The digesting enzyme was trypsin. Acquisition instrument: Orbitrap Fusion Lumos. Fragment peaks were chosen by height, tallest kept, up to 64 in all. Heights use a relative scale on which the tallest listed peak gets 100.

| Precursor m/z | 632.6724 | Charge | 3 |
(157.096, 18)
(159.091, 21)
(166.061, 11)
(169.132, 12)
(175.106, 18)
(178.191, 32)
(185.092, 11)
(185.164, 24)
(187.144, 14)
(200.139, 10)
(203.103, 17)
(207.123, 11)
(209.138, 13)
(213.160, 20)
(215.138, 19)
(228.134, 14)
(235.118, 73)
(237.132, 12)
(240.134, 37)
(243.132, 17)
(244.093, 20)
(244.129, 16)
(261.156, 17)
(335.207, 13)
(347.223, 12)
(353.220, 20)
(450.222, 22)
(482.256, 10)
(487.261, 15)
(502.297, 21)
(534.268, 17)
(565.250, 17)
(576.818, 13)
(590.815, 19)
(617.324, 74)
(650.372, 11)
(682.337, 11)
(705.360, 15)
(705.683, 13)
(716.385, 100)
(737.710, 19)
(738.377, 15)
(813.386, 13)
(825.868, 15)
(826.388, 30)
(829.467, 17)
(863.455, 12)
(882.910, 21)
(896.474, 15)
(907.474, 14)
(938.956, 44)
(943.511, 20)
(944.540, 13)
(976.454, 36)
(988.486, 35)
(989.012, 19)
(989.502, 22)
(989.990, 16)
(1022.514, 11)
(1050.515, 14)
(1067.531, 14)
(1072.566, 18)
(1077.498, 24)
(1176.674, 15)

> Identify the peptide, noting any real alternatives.
  [Gln->pyro-Glu]-QKLEDKVENLVDQLNK | 99%

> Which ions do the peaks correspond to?
240.134  b2
244.129  y2-NH3
261.156  y2
335.207  b3-H2O
353.220  b3
482.256  b4
502.297  y4
534.268  b9++
590.815  b10++
617.324  y5
650.372  y11++
716.385  y6
829.467  y7
943.511  y8
1050.515  b9-NH3
1067.531  b9
1072.566  y9

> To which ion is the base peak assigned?
Ion: y6. m/z: 716.385. Corresponds to the last 6 residues (VDQLNK), charge 1+.